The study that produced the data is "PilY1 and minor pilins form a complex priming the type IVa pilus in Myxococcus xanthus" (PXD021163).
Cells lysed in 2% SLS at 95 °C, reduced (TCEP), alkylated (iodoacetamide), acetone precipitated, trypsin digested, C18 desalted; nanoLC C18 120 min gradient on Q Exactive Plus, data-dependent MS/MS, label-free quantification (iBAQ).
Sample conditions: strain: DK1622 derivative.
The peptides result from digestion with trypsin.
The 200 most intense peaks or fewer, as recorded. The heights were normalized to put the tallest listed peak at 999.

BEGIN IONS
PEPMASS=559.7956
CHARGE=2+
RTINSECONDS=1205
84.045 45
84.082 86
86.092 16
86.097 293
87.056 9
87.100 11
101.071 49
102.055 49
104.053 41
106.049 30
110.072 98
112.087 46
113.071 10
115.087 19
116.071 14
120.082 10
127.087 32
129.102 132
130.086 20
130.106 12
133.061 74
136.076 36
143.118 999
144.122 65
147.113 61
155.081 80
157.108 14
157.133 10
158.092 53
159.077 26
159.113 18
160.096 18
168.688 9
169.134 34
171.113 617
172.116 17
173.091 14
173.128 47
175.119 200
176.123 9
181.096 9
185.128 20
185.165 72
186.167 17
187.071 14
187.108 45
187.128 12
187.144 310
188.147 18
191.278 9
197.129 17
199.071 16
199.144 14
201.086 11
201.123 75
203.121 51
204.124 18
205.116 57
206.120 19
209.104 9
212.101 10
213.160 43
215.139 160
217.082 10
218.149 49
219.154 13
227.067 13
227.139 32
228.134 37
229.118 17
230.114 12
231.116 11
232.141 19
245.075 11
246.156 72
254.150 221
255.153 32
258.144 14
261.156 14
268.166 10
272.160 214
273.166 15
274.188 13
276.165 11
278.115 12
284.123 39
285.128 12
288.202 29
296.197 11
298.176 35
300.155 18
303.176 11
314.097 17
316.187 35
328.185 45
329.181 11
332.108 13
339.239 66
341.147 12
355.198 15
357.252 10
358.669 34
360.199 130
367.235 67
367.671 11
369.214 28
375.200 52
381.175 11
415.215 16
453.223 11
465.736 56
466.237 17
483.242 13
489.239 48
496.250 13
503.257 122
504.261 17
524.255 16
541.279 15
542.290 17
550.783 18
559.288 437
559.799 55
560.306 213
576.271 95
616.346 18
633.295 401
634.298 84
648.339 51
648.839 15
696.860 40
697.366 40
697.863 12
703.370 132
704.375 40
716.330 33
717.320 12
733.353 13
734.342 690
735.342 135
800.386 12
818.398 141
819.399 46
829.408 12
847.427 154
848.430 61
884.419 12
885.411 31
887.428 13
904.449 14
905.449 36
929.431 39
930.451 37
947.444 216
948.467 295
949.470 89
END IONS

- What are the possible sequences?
  AVTLTGSEGAGR
P(correct): 99%

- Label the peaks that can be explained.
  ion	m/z
immonium E-H2O	84.045
immonium L/I	86.097
immonium L/I isotope	87.100
immonium E	102.055
immonium R-NH3	112.087
a2	143.118
a2 isotope	144.122
y1-H2O	157.108
y1-NH3	158.092
TG internal	159.077
b2	171.113
b2 isotope	172.116
VT-CO internal	173.128
y1	175.119
y1 isotope	176.123
EG internal	187.071
TL-CO internal	187.144
TL-CO internal isotope	188.147
TL-H2O internal	197.129
SE-H2O internal	199.071
VT internal	201.123
TL internal	215.139
SE internal	217.082
y2	232.141
b3-H2O	254.150
b3-H2O isotope	255.153
b3	272.160
b3 isotope	273.166
TLT-H2O internal	298.176
y3	303.176
TLT internal	316.187
y8-H2O 2+	358.669
y4	360.199
b4-H2O	367.235
y8 2+	367.671
y9-H2O 2+	415.215
y10-H2O 2+	465.736
y10-H2O 2+ isotope	466.237
y5	489.239
precursor-H2O 2+	550.783
y6	576.271
y7	633.295
y7 isotope	634.298
y8-H2O	716.330
y8-NH3	717.320
y8	734.342
y8 isotope	735.342
y9-H2O	829.408
y9	847.427
y9 isotope	848.430
y10	948.467
y10 isotope	949.470
Apparently also in the isolation window: AVEDSIQEAR/2 at m/z 559.28, with y2 246.156, b3 300.155, y3 375.200, y4 503.257, y6 703.370, y7 818.398, y8 947.444